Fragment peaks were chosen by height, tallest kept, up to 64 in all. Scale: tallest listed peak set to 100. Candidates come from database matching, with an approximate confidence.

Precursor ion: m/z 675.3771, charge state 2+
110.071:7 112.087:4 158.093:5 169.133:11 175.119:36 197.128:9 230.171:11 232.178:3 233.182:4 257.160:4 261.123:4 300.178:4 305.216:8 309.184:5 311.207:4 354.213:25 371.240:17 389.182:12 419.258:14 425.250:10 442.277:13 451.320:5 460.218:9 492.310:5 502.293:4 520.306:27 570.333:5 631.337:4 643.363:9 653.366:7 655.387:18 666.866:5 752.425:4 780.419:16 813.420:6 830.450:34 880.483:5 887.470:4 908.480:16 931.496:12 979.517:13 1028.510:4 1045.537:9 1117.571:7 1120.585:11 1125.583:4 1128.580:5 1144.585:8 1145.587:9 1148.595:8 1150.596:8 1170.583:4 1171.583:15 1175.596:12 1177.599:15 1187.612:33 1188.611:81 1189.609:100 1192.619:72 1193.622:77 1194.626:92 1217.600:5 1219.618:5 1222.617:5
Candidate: [+304.2071]-NTPYQAPVR (0.99)
Calculated monoisotopic mass: 1348.7424 Da
Explained intensity: 30%
Backbone bonds with an ion: 6 of 8
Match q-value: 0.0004
Protein: Nuclear pore complex protein Nup153 (NUP153, P49790)
Protein positions: 280-288
Organism: Homo sapiens
Observed mass: 1348.740 Da
Order taken from the database: P3-Y4, P7-V8
Peaks accounted for: y1 175.119; y3 371.240; y4 442.277; y5 570.333; y7 830.450; y8 931.496; b1 419.258; b2 520.306; b4 780.419; b5 908.480; b6 979.517; y1-17 158.093; y2-17 257.160; y3-17 354.213; y4-17 425.250; y7-17 813.420; b2-18 502.293; a2 492.310; a4 752.425; a5 880.483; parent-17^2+ 666.866; PYQ internal 389.182; PYQA internal 460.218; imm. R-17 112.087; intact tag 305.216

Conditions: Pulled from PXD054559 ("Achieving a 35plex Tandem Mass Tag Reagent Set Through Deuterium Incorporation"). Organism(s): Homo sapiens. The proteins were cleaved with trypsin. Fragmented using HCD.